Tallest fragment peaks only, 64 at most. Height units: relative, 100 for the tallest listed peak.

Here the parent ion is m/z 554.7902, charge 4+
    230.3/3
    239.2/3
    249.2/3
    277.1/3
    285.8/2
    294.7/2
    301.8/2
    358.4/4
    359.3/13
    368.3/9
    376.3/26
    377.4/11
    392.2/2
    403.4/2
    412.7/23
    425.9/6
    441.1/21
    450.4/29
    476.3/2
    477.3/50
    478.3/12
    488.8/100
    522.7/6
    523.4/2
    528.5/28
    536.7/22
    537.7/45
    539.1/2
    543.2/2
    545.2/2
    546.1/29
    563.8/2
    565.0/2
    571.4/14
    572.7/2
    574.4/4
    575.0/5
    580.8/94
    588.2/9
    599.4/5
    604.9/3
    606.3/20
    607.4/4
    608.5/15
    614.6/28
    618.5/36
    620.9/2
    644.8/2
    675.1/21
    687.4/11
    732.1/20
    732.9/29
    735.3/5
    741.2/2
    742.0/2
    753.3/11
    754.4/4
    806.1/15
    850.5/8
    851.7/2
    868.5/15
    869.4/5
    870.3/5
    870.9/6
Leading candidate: (tmt)-TRDDFAHYIDFETK(tmt)
How sure: 99%
Elemental formula: C95[13C]8H152N22[15N]2O30 | Precursor mass error: +0.1 ppm | Bonds covered: 7 of 13 | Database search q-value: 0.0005 | Order taken from the database: T1-H7
Marked peaks:
m/z 488.8: b10+++
m/z 580.8: b12+++
m/z 477.3: y2
m/z 537.7: b11+++
m/z 618.5: b8++
m/z 450.4: b9+++
m/z 614.6: b13+++
m/z 376.3: y1
m/z 412.7: b8+++
m/z 536.7: b7++
m/z 675.1: b9++
m/z 732.1: b10++
m/z 606.3: y3
m/z 806.1: b11++
m/z 868.5: y5
m/z 359.3: b4++ or y1-NH3
m/z 478.3: y2 isotope
m/z 753.3: y4
m/z 869.4: y5 isotope
m/z 735.3: y4-H2O
m/z 574.4: a3
m/z 607.4: y3 isotope
m/z 754.4: y4 isotope
m/z 572.7: y7++

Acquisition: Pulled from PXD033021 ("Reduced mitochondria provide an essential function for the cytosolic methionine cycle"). Derived from Paratrimastix pyriformis. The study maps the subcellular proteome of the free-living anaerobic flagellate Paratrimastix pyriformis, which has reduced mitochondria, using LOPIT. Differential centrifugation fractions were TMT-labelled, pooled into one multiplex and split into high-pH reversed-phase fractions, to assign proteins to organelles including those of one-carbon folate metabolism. The digest was prepared with trypsin. Fragmentation was carried out by CID, with Orbitrap Fusion as the instrument. Fragment masses are of low resolution, good to about 0.5 m/z.